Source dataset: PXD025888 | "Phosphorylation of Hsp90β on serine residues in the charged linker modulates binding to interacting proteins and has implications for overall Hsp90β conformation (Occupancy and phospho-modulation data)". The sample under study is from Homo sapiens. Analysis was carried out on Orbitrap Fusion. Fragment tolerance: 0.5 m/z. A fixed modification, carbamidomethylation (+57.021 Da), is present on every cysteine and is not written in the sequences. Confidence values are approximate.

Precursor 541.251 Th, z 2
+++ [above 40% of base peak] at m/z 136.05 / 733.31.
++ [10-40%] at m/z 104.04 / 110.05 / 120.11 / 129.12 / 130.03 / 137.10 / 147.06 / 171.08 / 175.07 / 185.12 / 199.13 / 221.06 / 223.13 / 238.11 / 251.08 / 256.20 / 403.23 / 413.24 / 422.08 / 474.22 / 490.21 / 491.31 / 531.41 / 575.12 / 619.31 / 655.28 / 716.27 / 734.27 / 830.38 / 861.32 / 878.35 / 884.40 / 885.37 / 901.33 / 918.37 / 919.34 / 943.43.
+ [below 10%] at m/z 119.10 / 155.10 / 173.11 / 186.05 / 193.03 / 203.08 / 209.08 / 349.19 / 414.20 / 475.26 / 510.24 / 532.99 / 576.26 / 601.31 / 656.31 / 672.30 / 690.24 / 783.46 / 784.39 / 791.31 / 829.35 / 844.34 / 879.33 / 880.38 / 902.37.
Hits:
  YGQNESFAR[+10.0083], 99%
Explained intensity: 40%
Cleavages seen: 8 of 8
Protein match: Dual specificity protein kinase TTK (TTK, P33981)
Location: 103-111
Taxon: Homo sapiens
Observed mass: 1080.487 Da
Order not fixed by the main ion series: none
Assignments:
mz,ion
185.12,y1 +R[+10.0083]
256.20,y2 +A
403.23,y3 +F
490.21,y4 +S
619.31,y5 +E
733.31,y6 +N
861.32,y7 +Q
918.37,y8 +G
221.06,b2 +YG
349.19,b3 +Q
238.11,y2-H2O
601.31,y5-H2O
716.27,y6-NH3
844.34,y7-NH3
203.08,b2-H2O
575.12,b5-NH3
193.03,a2
120.11,F immonium
491.31,y4 M+1
576.26,b5-NH3 M+1
734.27,y6 M+1
919.34,y8 M+1